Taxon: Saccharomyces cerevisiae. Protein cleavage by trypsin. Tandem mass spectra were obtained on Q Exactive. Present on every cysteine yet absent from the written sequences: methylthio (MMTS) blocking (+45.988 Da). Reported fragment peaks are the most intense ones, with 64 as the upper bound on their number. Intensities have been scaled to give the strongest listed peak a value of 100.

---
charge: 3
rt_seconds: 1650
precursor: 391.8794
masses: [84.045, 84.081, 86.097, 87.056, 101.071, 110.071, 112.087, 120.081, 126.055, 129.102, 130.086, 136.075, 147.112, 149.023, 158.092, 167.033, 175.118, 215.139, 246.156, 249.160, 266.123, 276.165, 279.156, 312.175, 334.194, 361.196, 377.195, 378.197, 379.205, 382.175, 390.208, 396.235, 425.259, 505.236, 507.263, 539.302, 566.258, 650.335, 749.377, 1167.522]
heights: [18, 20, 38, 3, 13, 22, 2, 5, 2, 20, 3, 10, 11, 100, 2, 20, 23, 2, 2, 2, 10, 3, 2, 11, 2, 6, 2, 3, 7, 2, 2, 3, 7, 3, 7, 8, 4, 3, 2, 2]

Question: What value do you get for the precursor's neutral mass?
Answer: Mass (neutral) 1172.616 Da, computed as (m/z − 1.00728) × 3.

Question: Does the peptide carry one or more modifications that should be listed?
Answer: Nope.

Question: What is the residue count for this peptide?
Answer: Residues: 9.

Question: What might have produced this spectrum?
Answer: HQLQQNLHR
Posterior probability: 99%
Alternative assignments: none in contention

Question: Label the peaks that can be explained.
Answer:
84.045 Imm-Q-NH3
86.097 Imm-L/I
87.056 Imm-N
101.071 Imm-Q
110.071 Imm-H
112.087 Imm-R-NH3
158.092 y1-NH3
175.118 y1
266.123 b2
312.175 y2
361.196 b3-H2O
379.205 b3
425.259 y3
507.263 b4
539.302 y4
650.335 y5-NH3

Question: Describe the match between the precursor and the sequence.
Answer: Error +0.1 ppm vs. calculated m/z 391.8794.

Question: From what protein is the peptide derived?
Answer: High-affinity potassium transport protein (TRK1, P12685), residues 562 to 570.